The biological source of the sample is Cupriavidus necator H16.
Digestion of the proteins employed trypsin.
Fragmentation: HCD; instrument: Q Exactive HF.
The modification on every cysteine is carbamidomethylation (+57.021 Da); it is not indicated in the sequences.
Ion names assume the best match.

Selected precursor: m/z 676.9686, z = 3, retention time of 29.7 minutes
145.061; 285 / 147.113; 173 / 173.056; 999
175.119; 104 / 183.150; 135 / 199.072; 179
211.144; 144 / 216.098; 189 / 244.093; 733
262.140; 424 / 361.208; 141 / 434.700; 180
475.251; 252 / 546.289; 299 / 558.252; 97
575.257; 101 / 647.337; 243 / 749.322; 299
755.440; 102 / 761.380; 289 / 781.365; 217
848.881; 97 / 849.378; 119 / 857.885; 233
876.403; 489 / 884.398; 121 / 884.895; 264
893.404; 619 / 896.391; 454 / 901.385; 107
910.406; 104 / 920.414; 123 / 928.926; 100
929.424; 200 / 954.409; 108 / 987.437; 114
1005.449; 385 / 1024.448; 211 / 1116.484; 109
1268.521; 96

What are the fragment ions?
- 147.113: y_1 +K
- 262.140: y_2 +D
- 361.208: y_3 +V
- 475.251: y_4 +N
- 546.289: y_5 +A
- 647.337: y_6 +T
- 761.380: y_7 +N
- 876.403: y_8 +D
- 1005.449: y_9 +E
- 857.885: y_14^2+
- 893.404: y_15^2+ +A
- 928.926: y_16^2+ +A
- 173.056: b_2 +DG
- 244.093: b_3 +A
- 749.322: b_7
- 896.391: b_8 +F
- 1024.448: b_9 +Q
- 1268.521: b_11 +ED
- 987.437: y_9-H2O
- 1116.484: y_10-NH3
- 558.252: y_10-H2O^2+
- 848.881: y_14-H2O^2+
- 849.378: y_14-NH3^2+
- 884.895: y_15-NH3^2+
- 920.414: y_16-NH3^2+
- 145.061: a_2
- 216.098: a_3
- 929.424: y_16^2+ iso1

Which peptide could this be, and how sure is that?
DGAADRYFQEDNTANVDK (0.99)

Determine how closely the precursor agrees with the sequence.
The m/z should be 676.9680 in theory, so the error is +0.9 ppm.

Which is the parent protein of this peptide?
Inosine-5'-monophosphate dehydrogenase (guaB, Q0KA41), residues 394 to 411.

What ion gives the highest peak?
Assignment for m/z 173.056: b_2, i.e. the first 2 residues (DG), charge 1+.